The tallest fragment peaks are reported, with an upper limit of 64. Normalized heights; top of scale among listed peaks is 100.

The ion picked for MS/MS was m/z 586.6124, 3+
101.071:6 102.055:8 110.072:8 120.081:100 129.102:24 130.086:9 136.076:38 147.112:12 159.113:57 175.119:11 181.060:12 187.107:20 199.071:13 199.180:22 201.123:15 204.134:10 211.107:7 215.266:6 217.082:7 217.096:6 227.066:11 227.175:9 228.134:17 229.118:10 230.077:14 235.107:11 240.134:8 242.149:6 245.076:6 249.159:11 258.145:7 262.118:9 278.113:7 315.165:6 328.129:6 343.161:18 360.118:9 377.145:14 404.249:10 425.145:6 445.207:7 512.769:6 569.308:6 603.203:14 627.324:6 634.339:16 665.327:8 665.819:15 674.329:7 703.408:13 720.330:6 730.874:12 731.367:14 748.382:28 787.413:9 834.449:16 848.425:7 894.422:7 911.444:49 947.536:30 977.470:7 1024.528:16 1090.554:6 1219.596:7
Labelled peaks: 120.081 F immonium, 911.444 y7, 136.076 Y immonium, 748.382 y6, 129.102 y1-H2O, 199.180 int LI-CO, 343.161 int NDL, 1024.528 y8, 634.339 y5, 201.123 int DL-CO, 603.203 b5-H2O, 230.077 int ND, 377.145 int DFN, 147.112 y1, 227.066 b2-H2O, 404.249 y3, 229.118 int DL, 130.086 y1-NH3, 262.118 int FN, 227.175 int LI, 102.055 a1, 258.145 y2-H2O, 278.113 int YN, 894.422 y7-NH3, 217.082 a2, 245.076 b2, 569.308 y9++, 512.769 y8++
Likeliest peptide: EDFNDLIYNTEKEK
Confidence: high
PTMs: none
Elemental formula: C77H116N18O29
Theoretical neutral mass: 1756.8156 Da
Matched intensity: 55%
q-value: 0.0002
Observed mass: 1756.815 Da

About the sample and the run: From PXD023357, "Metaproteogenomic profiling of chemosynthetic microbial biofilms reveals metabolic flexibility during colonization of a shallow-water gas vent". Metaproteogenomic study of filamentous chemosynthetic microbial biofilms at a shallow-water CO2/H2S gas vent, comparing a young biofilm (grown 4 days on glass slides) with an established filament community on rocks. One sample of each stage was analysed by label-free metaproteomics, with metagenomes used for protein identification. The sample: organism: microbial mat metagenome (Epsilon- and Gammaproteobacteria); material: filamentous microbial biofilm; setting: shallow-water marine gas vent, about 3 m depth; extract: total protein, Laemmli buffer and urea, in-gel trypsin digest; method: label-free nanoLC-MS/MS, C18, Q Exactive HF, data-dependent acquisition. The digest was prepared with trypsin.